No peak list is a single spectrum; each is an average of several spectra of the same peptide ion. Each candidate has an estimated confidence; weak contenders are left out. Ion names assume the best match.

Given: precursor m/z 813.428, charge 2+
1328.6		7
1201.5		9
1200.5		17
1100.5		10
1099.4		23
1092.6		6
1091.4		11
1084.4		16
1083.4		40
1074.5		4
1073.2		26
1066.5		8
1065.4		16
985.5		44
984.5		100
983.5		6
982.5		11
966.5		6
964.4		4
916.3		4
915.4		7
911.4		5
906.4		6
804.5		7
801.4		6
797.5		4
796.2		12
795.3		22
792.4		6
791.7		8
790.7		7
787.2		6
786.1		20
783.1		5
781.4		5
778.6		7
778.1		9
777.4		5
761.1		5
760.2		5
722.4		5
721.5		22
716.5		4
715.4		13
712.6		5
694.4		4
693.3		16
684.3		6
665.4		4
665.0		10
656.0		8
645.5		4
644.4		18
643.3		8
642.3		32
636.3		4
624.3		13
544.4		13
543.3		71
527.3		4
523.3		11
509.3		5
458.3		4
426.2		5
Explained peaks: 543.3 [y5]; 644.4 [y6]; 715.4 [y7]; 984.5 [y10]; 1099.4 [y11]; 1200.5 [y12]; 636.3 [y13++]; 1328.6 [y14]; 665.0 [y14++]; 778.1 [y16++]; 426.2 [b5]; 527.3 [b6]; 642.3 [b7]; 911.4 [b10]; 982.5 [b11]; 1083.4 [b12]; 966.5 [y10-H2O]; 509.3 [b6-H2O]; 624.3 [b7-H2O]; 964.4 [b11-H2O]; 1065.4 [b12-H2O]; 721.5 [y15++ or b8-H2O]; 804.5 [precursor-H2O++]; 544.4 [y5 13C]; 643.3 [b7 13C]; 645.5 [y6 13C]; 716.5 [y7 13C]; 983.5 [b11 13C]; 985.5 [y10 13C]; 1066.5 [b12-H2O 13C]; 1084.4 [b12 13C]; 1100.5 [y11 13C]; 1201.5 [y12 13C]
Likeliest peptide: ALIGATDPGDATPGTIR
Assignment confidence: 0.99
Lower-ranked matches: nothing close
Elemental formula: C69H116N20O25
Theoretical neutral mass: 1624.8420 Da
Intensity explained: 69%

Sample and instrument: Organism: Rattus norvegicus. The fragmentation method was CID. Fragment masses are of low resolution, good to about 0.5 m/z.